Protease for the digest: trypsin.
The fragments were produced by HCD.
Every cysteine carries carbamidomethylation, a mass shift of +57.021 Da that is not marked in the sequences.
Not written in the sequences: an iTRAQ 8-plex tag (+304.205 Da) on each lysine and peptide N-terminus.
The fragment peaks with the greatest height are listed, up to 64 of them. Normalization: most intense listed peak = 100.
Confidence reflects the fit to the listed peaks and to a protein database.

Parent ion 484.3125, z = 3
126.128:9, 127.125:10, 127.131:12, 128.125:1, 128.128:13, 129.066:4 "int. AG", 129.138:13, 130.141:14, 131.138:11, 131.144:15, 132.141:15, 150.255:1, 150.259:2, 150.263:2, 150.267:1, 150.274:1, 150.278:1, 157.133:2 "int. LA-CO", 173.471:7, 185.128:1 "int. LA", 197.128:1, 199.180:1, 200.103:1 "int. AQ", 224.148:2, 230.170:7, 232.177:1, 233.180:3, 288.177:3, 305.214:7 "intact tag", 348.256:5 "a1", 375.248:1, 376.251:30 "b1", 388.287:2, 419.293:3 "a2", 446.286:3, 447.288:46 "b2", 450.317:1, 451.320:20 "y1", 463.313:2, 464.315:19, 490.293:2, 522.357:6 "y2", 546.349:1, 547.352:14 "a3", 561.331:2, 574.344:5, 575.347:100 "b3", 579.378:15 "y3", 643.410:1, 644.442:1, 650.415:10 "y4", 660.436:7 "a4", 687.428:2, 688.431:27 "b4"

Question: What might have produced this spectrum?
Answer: AAQLLAGAK
Probability: 0.99
Lower-ranked matches: n/a